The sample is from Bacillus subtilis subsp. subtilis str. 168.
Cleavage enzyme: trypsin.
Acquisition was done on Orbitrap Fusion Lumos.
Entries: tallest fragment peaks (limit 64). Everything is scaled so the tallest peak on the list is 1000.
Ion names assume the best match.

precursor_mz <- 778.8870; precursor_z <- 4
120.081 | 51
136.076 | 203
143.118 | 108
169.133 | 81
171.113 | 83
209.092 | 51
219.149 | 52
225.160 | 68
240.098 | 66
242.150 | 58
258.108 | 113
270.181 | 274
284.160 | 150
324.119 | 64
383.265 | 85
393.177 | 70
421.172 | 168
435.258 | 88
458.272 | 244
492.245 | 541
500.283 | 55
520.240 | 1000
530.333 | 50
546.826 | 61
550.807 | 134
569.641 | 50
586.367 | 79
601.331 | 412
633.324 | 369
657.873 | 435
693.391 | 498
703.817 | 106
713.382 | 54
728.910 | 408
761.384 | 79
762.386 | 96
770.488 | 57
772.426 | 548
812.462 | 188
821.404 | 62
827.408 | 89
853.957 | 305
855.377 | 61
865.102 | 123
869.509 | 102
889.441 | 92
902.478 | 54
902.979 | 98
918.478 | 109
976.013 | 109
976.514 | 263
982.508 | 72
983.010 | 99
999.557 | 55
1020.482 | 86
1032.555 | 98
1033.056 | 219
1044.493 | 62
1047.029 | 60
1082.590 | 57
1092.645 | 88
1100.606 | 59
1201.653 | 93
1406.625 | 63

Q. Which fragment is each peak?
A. 136.076 (imm(Y)), 209.092 (b2), 240.098 (internal-EQ-H2O), 242.150 (internal-LQ), 258.108 (internal-EQ), 284.160 (internal-PVS), 324.119 (b3), 393.177 (a4), 421.172 (b4), 458.272 (y4), 492.245 (a5), 500.283 (y9++), 520.240 (b5), 550.807 (y10++), 569.641 (y16+++), 586.367 (y5), 601.331 (y11++), 633.324 (b6), 657.873 (y12++), 693.391 (y13++), 728.910 (y14++), 761.384 (b7), 770.488 (y7), 772.426 (y15++), 827.408 (y22+++), 853.957 (y16++), 865.102 (y23+++), 889.441 (b8), 918.478 (y17++), 982.508 (y18++), 983.010 (y18++ 13C), 999.557 (y9), 1020.482 (b9), 1047.029 (y19++), 1082.590 (y10-H2O), 1100.606 (y10), 1201.653 (y11), 1406.625 (b12)

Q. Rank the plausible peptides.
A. (-17.03)-QPDPVLQQMEQEYSAAITTNDALKPVSR [high, 99%]

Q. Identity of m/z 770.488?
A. m/z 770.488, ion y7, the last 7 residues (ALKPVSR), charge 1+.

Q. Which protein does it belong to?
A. 3D-(3,5/4)-trihydroxycyclohexane-1,2-dione hydrolase (iolD, P42415), residues 125 to 152.

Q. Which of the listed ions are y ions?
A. y4, y5, y7, y9, y10, y11, y12, y13, y14, y15, y16, y17, y18, y19, y22 and y23.